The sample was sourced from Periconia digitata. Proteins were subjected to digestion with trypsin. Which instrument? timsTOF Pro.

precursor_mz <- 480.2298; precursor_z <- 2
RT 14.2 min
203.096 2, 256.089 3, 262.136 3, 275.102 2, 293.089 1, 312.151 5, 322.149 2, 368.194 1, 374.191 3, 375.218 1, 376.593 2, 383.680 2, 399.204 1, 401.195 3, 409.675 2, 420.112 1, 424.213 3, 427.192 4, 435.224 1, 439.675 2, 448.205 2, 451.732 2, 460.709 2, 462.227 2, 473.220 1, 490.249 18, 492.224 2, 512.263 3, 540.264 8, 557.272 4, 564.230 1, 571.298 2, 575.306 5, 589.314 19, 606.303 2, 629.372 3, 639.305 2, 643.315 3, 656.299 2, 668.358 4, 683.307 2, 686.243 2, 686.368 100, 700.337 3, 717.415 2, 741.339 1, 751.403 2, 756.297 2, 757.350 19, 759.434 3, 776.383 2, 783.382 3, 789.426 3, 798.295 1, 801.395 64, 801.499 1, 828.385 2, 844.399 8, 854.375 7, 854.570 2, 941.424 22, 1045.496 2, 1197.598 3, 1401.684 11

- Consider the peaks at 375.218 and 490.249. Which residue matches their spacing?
  The distance between the peaks is 115.031, which fits the residue mass of aspartate (D), 115.027.

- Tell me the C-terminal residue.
  Lysine, K.

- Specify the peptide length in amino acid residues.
  Number of residues: 9.

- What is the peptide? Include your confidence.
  {"GTDPVDIDK": "99%"}

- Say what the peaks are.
  256.089 b3-H2O
262.136 y2
312.151 internal-DPV
375.218 y3
401.195 y7^2
451.732 y8^2
473.220 y4-NH3
490.249 y4
540.264 internal-PVDID
571.298 y5-H2O
589.314 y5
668.358 y6-H2O
686.368 y6
783.382 y7-H2O
801.395 y7